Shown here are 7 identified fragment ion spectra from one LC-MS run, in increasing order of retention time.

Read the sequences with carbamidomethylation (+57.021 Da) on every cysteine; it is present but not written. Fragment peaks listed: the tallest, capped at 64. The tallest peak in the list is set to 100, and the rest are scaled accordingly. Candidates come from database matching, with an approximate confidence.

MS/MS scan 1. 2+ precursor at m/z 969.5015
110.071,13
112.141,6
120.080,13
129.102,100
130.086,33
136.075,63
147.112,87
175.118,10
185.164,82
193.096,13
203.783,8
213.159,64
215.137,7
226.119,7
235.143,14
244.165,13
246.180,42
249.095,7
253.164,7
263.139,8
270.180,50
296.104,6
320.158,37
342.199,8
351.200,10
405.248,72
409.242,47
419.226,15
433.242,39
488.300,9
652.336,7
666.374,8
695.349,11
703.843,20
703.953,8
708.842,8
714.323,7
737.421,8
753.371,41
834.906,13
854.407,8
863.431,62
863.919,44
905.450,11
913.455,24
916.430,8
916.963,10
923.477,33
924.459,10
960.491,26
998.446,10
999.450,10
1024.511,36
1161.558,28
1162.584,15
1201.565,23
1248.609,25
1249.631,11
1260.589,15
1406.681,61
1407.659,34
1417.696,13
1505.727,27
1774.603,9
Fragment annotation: 147.11 -> y_1+ | 246.18 -> y_2+ | 409.24 -> y_3+ | 666.37 -> y_6+ | 737.42 -> y_7+ | 923.48 -> y_9+ | 1024.51 -> y_10+ | 1248.61 -> y_12+ | 1406.68 -> y_14+ | 703.84 -> y_14++ | 1505.73 -> y_15+ | 753.37 -> y_15++ | 834.91 -> y_16++ | 863.43 -> y_17++ | 213.16 -> b_2+ | 270.18 -> b_3+ | 433.24 -> b_4+ | 1201.57 -> b_12+ | 708.84 -> b_15++ | 129.10 -> y_1-H2O+ | 130.09 -> y_1-NH3+ | 905.45 -> y_9-H2O+ | 854.41 -> y_17-H2O++ | 185.16 -> a_2+ | 405.25 -> a_4+ | 960.49 -> prec-H2O++ | 235.14 -> internal YV-CO | 263.14 -> internal YV | 320.16 -> internal VGY | 419.23 -> internal VGYV | 110.07 -> imm. H | 136.08 -> imm. Y
Rank 1: IVGYVGTSHTGEASGIYVK, 0.99
Molecular formula: C87H136N22O28
From protein: InaD-like protein (PATJ, Q8NI35)
Protein's organism: Homo sapiens

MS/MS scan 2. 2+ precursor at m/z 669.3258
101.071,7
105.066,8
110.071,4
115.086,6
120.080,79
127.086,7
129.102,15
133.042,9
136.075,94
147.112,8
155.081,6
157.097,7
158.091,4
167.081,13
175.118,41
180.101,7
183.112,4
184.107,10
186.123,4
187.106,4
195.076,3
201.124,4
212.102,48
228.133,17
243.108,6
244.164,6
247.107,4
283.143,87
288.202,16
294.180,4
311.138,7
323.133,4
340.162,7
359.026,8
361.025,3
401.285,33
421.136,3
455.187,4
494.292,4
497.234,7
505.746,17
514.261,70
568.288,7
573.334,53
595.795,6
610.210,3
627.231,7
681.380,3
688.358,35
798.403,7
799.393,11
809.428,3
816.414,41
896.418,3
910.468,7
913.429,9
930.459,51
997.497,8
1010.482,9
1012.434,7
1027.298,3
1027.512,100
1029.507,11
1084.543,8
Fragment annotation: 175.12 -> y_1+ | 288.20 -> y_2+ | 401.29 -> y_3+ | 573.33 -> y_5+ | 688.36 -> y_6+ | 816.41 -> y_7+ | 930.46 -> y_8+ | 1027.51 -> y_9+ | 514.26 -> y_9++ | 595.80 -> y_10++ | 311.14 -> b_2+ | 158.09 -> y_1-NH3+ | 798.40 -> y_7-H2O+ | 799.39 -> y_7-NH3+ | 913.43 -> y_8-NH3+ | 1010.48 -> y_9-NH3+ | 505.75 -> y_9-NH3++ | 283.14 -> a_2+ | 184.11 -> internal PN-CO | 212.10 -> internal PN | 243.11 -> internal NQ | 340.16 -> internal PNQ | 455.19 -> internal PNQD | 627.23 -> internal PNQDGD | 101.07 -> imm. Q | 120.08 -> imm. F | 136.08 -> imm. Y
Rank 1: FYPNQDGDILR, 0.99
Molecular formula: C60H88N16O19
From protein: GTPase-activating protein and VPS9 domain-containing protein 1 (GAPVD1, Q14C86)
Protein's organism: Homo sapiens

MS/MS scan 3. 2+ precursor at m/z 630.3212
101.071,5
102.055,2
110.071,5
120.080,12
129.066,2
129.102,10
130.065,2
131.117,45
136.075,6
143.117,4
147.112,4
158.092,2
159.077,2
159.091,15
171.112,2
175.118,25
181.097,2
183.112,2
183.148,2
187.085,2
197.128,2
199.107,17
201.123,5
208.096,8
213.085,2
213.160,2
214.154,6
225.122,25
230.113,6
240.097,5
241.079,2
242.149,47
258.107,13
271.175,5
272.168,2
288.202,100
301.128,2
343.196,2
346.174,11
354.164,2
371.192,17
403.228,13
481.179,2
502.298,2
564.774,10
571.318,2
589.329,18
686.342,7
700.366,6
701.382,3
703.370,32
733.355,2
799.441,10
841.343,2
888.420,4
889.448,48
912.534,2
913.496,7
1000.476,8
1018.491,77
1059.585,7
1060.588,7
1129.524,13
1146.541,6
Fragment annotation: 175.12 -> y_1+ | 288.20 -> y_2+ | 403.23 -> y_3+ | 502.30 -> y_4+ | 589.33 -> y_5+ | 703.37 -> y_6+ | 889.45 -> y_7+ | 1018.49 -> y_8+ | 1146.54 -> y_9+ | 242.15 -> b_2+ | 371.19 -> b_3+ | 158.09 -> y_1-NH3+ | 271.18 -> y_2-NH3+ | 571.32 -> y_5-H2O+ | 686.34 -> y_6-NH3+ | 1000.48 -> y_8-H2O+ | 1129.52 -> y_9-NH3+ | 564.77 -> y_9-H2O++ | 225.12 -> b_2-NH3+ | 354.16 -> b_3-NH3+ | 214.15 -> a_2+ | 343.20 -> a_3+ | 230.11 -> internal QE-CO | 240.10 -> internal QE-H2O | 258.11 -> internal QE | 301.13 -> internal WN | 101.07 -> imm. Q | 102.06 -> imm. E | 159.09 -> imm. W
Rank 1: IQEWNSVDLR, 0.99
Molecular formula: C55H86N16O18
From protein: Bifunctional UDP-N-acetylglucosamine 2-epimerase/N-acetylmannosamine kinase (GNE, Q9Y223)
Protein's organism: Homo sapiens

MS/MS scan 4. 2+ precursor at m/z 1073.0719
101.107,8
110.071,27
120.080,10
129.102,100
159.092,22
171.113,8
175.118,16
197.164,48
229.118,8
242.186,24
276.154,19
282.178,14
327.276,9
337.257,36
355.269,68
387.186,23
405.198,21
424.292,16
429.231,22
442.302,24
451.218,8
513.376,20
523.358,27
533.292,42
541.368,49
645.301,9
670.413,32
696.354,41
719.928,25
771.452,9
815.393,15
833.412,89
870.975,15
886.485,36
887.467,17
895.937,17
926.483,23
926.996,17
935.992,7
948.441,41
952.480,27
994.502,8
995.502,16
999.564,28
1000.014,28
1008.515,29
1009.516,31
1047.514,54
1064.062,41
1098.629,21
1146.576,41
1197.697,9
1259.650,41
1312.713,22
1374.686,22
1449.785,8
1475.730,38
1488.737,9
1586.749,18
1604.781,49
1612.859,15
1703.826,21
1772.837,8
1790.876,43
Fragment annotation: 276.15 -> y_2+ | 405.20 -> y_3+ | 533.29 -> y_4+ | 696.35 -> y_5+ | 833.41 -> y_6+ | 948.44 -> y_7+ | 1047.51 -> y_8+ | 1146.58 -> y_9+ | 1259.65 -> y_10+ | 1374.69 -> y_11+ | 1475.73 -> y_12+ | 1604.78 -> y_13+ | 1703.83 -> y_14+ | 1790.88 -> y_15+ | 895.94 -> y_15++ | 952.48 -> y_16++ | 242.19 -> b_2+ | 355.27 -> b_3+ | 442.30 -> b_4+ | 541.37 -> b_5+ | 670.41 -> b_6+ | 771.45 -> b_7+ | 886.49 -> b_8+ | 999.56 -> b_9+ | 1098.63 -> b_10+ | 1197.70 -> b_11+ | 1312.71 -> b_12+ | 1449.79 -> b_13+ | 1612.86 -> b_14+ | 870.98 -> b_15++ | 1000.01 -> b_17++ | 129.10 -> y_1-H2O+ | 387.19 -> y_3-H2O+ | 815.39 -> y_6-H2O+ | 1586.75 -> y_13-H2O+ | 1772.84 -> y_15-H2O+ | 337.26 -> b_3-H2O+ | 424.29 -> b_4-H2O+ | 523.36 -> b_5-H2O+ | 926.48 -> b_16-H2O++ | 927.00 -> b_16-NH3++ | 101.11 -> a_1+ | 327.28 -> a_3+ | 513.38 -> a_5+ | 1064.06 -> prec-H2O++ | 229.12 -> internal VE | 429.23 -> internal ISVE | 110.07 -> imm. H
Rank 1: KLISVETDIVVDHYKEEK, 0.99
Molecular formula: C96H157N23O32
From protein: Heat shock protein 75 kDa, mitochondrial (TRAP1, Q12931)
Protein's organism: Homo sapiens

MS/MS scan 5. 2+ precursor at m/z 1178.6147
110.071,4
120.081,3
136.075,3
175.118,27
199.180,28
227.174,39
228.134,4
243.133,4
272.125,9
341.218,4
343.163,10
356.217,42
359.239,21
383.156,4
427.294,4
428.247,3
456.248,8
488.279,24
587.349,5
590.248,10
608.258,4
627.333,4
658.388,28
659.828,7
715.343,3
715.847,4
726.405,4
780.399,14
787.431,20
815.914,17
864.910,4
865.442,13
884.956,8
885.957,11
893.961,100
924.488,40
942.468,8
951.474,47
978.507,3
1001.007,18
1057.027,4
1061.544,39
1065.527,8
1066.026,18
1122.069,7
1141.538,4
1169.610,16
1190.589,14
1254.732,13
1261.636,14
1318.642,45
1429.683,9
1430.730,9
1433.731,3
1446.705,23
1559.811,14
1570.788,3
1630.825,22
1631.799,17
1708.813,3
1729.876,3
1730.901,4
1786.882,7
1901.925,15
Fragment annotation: 175.12 -> y_1+ | 359.24 -> y_3+ | 488.28 -> y_4+ | 587.35 -> y_5+ | 658.39 -> y_6+ | 787.43 -> y_7+ | 924.49 -> y_8+ | 1061.54 -> y_9+ | 1190.59 -> y_10+ | 1261.64 -> y_11+ | 1318.64 -> y_12+ | 659.83 -> y_12++ | 1446.71 -> y_13+ | 780.40 -> y_14++ | 1630.83 -> y_15+ | 815.91 -> y_15++ | 1729.88 -> y_16+ | 865.44 -> y_16++ | 893.96 -> y_17++ | 1901.93 -> y_18+ | 951.47 -> y_18++ | 1001.01 -> y_19++ | 1065.53 -> y_20++ | 1122.07 -> y_21++ | 227.17 -> b_2+ | 356.22 -> b_3+ | 627.33 -> b_6+ | 726.41 -> b_7+ | 1429.68 -> y_13-NH3+ | 715.34 -> y_13-NH3++ | 884.96 -> y_17-H2O++ | 942.47 -> y_18-H2O++ | 1057.03 -> y_20-NH3++ | 199.18 -> a_2+ | 1169.61 -> prec-H2O++ | 228.13 -> internal GVA | 243.13 -> internal LE | 272.13 -> internal VN[Deamidated]G | 341.22 -> internal GVAL | 343.16 -> internal N[Deamidated]GVA | 110.07 -> imm. H | 715.85 -> y_13-NH3++ M+1 | 1066.03 -> y_20++ M+1
Rank 1: LLEVN[Deamidated]GVALQGAEHHEAVEALR, 0.99
Molecular formula: C102H166N30O34
From protein: Protein scribble homolog (SCRIB, Q14160)
Protein's organism: Homo sapiens

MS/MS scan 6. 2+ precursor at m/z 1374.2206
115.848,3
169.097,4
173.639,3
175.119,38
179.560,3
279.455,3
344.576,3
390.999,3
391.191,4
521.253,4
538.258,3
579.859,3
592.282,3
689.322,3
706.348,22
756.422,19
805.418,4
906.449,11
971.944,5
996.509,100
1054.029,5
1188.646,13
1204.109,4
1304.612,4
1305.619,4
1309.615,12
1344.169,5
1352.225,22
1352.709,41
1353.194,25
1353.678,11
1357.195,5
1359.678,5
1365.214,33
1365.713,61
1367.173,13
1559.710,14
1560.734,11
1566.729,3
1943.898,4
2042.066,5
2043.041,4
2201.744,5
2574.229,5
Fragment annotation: 175.12 -> y_1+ | 391.19 -> y_3+ | 538.26 -> y_4+ | 706.35 -> y_6+ | 805.42 -> y_7+ | 996.51 -> y_18++ | 1054.03 -> y_19++ | 756.42 -> b_7+ | 2042.07 -> b_19+ | 689.32 -> y_6-NH3+ | 1365.21 -> prec-H2O++ | 1365.71 -> prec-NH3++ | 169.10 -> internal PA
Rank 1: KVNVTVDYIRPASPATETVPAFSER, 0.90
Molecular formula: C122H195N33O39
From protein: Staphylococcal nuclease domain-containing protein 1 (SND1, Q7KZF4)
Protein's organism: Homo sapiens

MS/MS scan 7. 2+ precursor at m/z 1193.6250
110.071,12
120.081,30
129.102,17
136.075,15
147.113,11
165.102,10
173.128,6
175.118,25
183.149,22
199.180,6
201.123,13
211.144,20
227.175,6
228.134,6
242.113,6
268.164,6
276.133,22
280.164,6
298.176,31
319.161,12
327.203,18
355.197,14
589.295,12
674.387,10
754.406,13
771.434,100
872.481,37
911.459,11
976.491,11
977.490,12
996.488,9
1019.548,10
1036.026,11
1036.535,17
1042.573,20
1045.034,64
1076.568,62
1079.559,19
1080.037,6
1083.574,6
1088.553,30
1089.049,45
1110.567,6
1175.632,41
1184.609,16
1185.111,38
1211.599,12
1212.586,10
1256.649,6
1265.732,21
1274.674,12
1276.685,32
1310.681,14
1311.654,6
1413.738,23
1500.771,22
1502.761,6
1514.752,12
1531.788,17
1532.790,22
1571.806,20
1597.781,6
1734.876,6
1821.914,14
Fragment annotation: 175.12 -> y_1+ | 674.39 -> y_6+ | 771.43 -> y_7+ | 872.48 -> y_8+ | 1019.55 -> y_9+ | 1076.57 -> y_10+ | 1175.63 -> y_11+ | 1276.69 -> y_12+ | 1413.74 -> y_13+ | 1500.77 -> y_14+ | 1571.81 -> y_15+ | 1734.88 -> y_16+ | 1821.91 -> y_17+ | 911.46 -> y_17++ | 1045.03 -> y_20++ | 1088.55 -> y_21++ | 211.14 -> b_2+ | 298.18 -> b_3+ | 1110.57 -> b_11+ | 1211.60 -> b_12+ | 1310.68 -> b_13+ | 1514.75 -> b_15+ | 754.41 -> y_7-NH3+ | 1036.03 -> y_20-H2O++ | 1036.54 -> y_20-NH3++ | 1079.56 -> y_21-H2O++ | 1080.04 -> y_21-NH3++ | 280.16 -> b_3-H2O+ | 1597.78 -> b_16-H2O+ | 183.15 -> a_2+ | 1184.61 -> prec-H2O++ | 1185.11 -> prec-NH3++ | 173.13 -> internal IS-CO | 201.12 -> internal IS | 242.11 -> internal SPG | 268.16 -> internal PGL | 355.20 -> internal ISPG | 589.30 -> internal PGLSYA | 110.07 -> imm. H | 120.08 -> imm. F | 136.08 -> imm. Y | 1089.05 -> y_21++ M+1
Rank 1: PISPGLSYASHTVGFTPPTSLTR, 0.99
Molecular formula: C108H168N28O33
From protein: Coiled-coil domain-containing protein 6 (CCDC6, Q16204)
Protein's organism: Homo sapiens

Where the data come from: Taxon: Homo sapiens. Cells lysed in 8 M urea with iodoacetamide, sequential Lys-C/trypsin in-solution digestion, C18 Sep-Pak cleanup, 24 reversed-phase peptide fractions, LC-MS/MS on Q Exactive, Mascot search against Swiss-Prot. Sample conditions: run type: fraction series; strain: HCCLM3; material: cells; health: hepatocellular carcinoma; method: Q Exactive, data-dependent LC-MS/MS. Fragmentation was carried out by HCD.